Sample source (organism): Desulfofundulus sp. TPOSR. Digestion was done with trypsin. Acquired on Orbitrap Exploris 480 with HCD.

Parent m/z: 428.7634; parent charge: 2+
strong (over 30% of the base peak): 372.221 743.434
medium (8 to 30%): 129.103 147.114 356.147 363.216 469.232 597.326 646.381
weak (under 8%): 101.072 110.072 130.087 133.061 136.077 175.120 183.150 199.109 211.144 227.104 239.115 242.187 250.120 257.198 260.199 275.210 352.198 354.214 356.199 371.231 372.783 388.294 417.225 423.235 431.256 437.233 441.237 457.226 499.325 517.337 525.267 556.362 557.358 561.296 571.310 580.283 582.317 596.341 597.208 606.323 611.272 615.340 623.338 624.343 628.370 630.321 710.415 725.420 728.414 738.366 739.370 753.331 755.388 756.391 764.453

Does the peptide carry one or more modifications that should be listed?
Negative.

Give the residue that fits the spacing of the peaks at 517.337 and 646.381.
That is a gap of 129.044, so it matches glutamate (E) (residue mass 129.043).

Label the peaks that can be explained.
129.103 y1-18, 130.087 y1-17, 147.114 y1, 183.150 a2, 199.109 int(PE-28), 211.144 b2, 227.104 int(PE), 242.187 int(LK), 257.198 y2-18, 275.210 y2, 356.147 int(PEE), 363.216 y6-18^2+, 371.231 int(ELK), 372.221 y6^2+, 388.294 y3, 441.237 a4, 469.232 b4, 499.325 y4-18, 517.337 y4, 582.317 b5, 597.326 int(PEELK), 628.370 y5-18, 646.381 y5, 710.415 b6, 725.420 y6-18, 743.434 y6

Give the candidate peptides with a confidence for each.
IPEELKK (confidence 0.99)

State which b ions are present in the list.
b2, b4, b5 and b6.

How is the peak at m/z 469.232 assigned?
The identity of the m/z 469.232 peak is b4: the first 4 residues (IPEE), charge 1+.

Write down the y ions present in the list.
y1, y2, y3, y4, y5 and y6.

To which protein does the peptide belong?
ABC transporter substrate-binding protein (GFC01_14475, A0A6N7ITR2, Desulfofundulus thermobenzoicus), residues 319 to 325 (shared; other genes: 1).